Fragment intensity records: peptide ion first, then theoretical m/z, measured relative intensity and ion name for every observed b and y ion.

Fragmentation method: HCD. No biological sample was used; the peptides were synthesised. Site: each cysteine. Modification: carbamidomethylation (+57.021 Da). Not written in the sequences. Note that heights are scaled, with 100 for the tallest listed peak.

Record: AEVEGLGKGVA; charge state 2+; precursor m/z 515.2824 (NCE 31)
189.1234 3 y2
201.0870 100 b2
246.1448 1 y3
272.6763 1 y6++
300.1554 22 b3
365.7083 1 y8++
374.2398 8 y4
392.7136 1 b8++
415.2425 4 y9++
421.2243 2 b9++
429.1980 4 b4
431.2613 29 y5
470.7585 1 b10++
486.2195 2 b5
544.3453 7 y6
599.3035 2 b6
601.3668 53 y7
656.3250 1 b7
730.4094 35 y8
784.4199 1 b8
829.4778 23 y9
841.4414 19 b9
940.5098 4 b10
958.5204 1 y10

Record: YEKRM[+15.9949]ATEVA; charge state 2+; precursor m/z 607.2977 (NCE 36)
189.1234 65 y2
293.1132 56 b2
398.1945 10 b6++
448.7184 25 b7++
461.2448 7 y8++
513.2397 100 b8++
562.7739 22 b9++
577.3093 16 b4
724.3447 9 b5
793.3873 8 y7
795.3818 22 b6
896.4294 17 b7
921.4822 17 y8
1025.4720 78 b8
1050.5248 5 y9

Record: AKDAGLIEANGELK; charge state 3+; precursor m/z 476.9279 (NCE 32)
147.1128 17 y1
200.1394 7 b2
260.1969 32 y2
278.6581 1 b6++
280.6556 2 y5++
315.1663 10 b3
316.1741 3 y6++
386.2034 4 b4
389.2395 4 y3
437.2375 2 y8++
443.2249 14 b5
446.2609 24 y4
556.3090 100 b6
560.3038 34 y5
631.3409 72 y6
669.3930 20 b7
760.3835 84 y7
798.4356 7 b8
873.4677 7 y8

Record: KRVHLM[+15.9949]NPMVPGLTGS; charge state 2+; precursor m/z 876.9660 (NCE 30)
106.0499 1 y1
163.0713 1 y2
264.1190 5 y3
285.2033 1 b2
377.2031 2 y4
434.2245 1 y5
496.7766 5 b8++
521.3307 3 b4
531.2773 100 y6
562.2968 18 b9++
611.8310 30 b10++
630.3457 7 y7
634.4147 3 b5
660.3574 3 b11++
688.8681 7 b12++
745.4102 9 b13++
781.4501 3 b6
795.9340 5 b14++
824.4447 3 b15++
858.4390 4 y9
895.4930 7 b7
1123.5863 7 b9
1222.6548 48 b10
1489.8130 1 b13

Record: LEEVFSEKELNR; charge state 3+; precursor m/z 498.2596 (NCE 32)
175.1190 17 y1
243.1339 59 b2
289.1619 10 y2
330.1954 8 y5++
372.1765 10 b3
394.7167 5 y6++
402.2459 28 y3
438.2327 40 y7++
471.2449 2 b4
511.7669 100 y8++
531.2885 47 y4
561.3011 44 y9++
618.3134 4 b5
625.8224 92 y10++
659.3835 50 y5
690.3437 84 y11++
788.4261 30 y6
875.4581 65 y7
962.4829 1 b8
1022.5266 51 y8
1121.5950 6 y9

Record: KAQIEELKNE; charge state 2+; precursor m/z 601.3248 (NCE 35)
148.0604 95 y1
200.1394 38 b2
262.1034 94 y2
328.1979 36 b3
390.1983 57 y3
441.2820 43 b4
470.7767 7 b8++
503.2824 30 y4
527.7982 53 b9++
570.3246 34 b5
699.3672 66 b6
761.3676 29 y6
812.4512 100 b7
874.4517 20 y7
940.5462 32 b8
1002.5102 13 y8
1073.5474 70 y9

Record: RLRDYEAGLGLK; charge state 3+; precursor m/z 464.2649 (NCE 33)
147.1128 23 y1
213.6504 1 b3++
260.1969 4 y2
270.1924 1 b2
271.1639 17 b4++
317.2183 4 y3
352.6956 1 b5++
417.2169 5 b6++
426.2935 1 b3
430.3024 1 y4
452.7354 3 b7++
481.2462 26 b8++
487.3239 2 y5
537.7881 16 b9++
541.3205 4 b4
558.3610 3 y6
566.2989 100 b10++
617.8431 1 y11++
622.8409 13 b11++
704.3839 1 b5
850.4669 2 y8
961.4850 1 b8
1131.5906 3 b10

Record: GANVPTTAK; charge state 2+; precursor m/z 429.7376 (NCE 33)
129.0659 34 b2
147.1128 68 y1
218.1499 15 y2
243.1088 36 b3
259.1526 7 y5++
319.1976 22 y3
420.2453 12 y4
517.2980 100 y5
616.3665 9 y6